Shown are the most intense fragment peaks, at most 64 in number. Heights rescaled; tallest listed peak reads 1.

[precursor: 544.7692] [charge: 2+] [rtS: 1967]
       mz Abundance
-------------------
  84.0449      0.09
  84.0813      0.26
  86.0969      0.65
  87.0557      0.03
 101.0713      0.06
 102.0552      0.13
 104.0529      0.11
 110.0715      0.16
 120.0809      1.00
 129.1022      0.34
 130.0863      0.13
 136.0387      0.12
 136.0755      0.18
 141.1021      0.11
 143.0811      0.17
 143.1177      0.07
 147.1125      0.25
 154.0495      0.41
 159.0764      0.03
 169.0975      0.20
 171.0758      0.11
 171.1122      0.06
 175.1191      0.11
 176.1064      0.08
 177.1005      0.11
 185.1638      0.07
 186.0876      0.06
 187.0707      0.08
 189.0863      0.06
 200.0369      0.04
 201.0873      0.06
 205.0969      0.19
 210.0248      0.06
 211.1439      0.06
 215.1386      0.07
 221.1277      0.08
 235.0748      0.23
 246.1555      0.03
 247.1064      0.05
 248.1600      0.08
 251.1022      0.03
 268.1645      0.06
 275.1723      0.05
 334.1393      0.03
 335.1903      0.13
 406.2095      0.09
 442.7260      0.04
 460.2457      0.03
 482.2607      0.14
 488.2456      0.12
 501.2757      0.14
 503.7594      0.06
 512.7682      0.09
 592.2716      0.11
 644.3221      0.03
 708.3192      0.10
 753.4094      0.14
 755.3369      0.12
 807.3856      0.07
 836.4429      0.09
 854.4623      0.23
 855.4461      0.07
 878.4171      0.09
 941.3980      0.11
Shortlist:
1) SM(ox)TGTIFSTK (99%)
PTMs: oxidation on M2 | Chemical formula: C46H77N11O17S | Precursor error: +1.7 ppm | Bond coverage: 6 of 9 | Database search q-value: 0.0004 | Observed mass: 1087.524 Da | Stretches of unproven order: S1-M2, G4-I6
Peak annotations:
84.0813  imm K-NH3
86.0969  imm L/I
104.0529  imm M
120.0809  imm F
129.1022  y1-H2O
130.0863  y1-NH3
147.1125  y1
171.0758  b2-CH4SO
235.0748  b2
248.1600  y2
335.1903  y3
482.2607  y4
512.7682  precursor-CH4SO²⁺
753.4094  y7
836.4429  y8-H2O
854.4623  y8

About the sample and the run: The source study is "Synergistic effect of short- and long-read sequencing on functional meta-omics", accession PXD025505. Sample conditions: organism: human gut metagenome; material: feces; clinical group: healthy; extract: protein fraction from sequential DNA/RNA/protein extraction, in-gel tryptic digest. The proteins had been digested by trypsin. Measured on Q Exactive HF.